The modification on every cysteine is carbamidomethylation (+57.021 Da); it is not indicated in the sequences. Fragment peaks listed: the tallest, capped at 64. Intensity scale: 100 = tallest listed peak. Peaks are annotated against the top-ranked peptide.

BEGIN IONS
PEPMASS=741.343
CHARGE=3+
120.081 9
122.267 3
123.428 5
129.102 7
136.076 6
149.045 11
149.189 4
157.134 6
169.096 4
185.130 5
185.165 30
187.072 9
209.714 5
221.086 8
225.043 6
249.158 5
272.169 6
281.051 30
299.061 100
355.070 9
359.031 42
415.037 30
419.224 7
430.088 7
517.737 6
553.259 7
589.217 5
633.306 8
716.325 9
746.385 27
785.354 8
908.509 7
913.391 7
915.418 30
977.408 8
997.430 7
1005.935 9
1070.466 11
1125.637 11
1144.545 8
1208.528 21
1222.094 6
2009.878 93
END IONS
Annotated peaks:
120.081  imm. F
129.102  y1-H2O
136.076  imm. Y
553.259  y5
633.306  b5
716.325  y6
746.385  b6
915.418  y8
1208.528  b10
Best hit: DDRVFIM(+15.99)GEEVAQYDGAYK
Chance of being right: 90%
Modifications: oxidation on M7; Theoretical neutral mass: 2220.9997 Da; Explained intensity: 19%; Source protein: Pyruvate dehydrogenase E1 component subunit beta (LOC113496524, A0A7E5VTA1); Species: Trichoplusia ni; Observed mass: 2221.007 Da; Stretches of unproven order: D1-F5, M7-E10, A12-Q13, D15-K19

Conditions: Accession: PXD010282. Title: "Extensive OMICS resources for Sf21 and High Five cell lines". The study covers Spodoptera frugiperda and Trichoplusia ni. Experimental condition: strain: High Five; material: cells; extract: tryptic peptides, high pH reversed-phase prefractionated; method: MaxQuant Andromeda peak list, HCD FTMS. Protein digestion was performed with trypsin. Charge deconvolution was applied to those fragments whose charge was readable.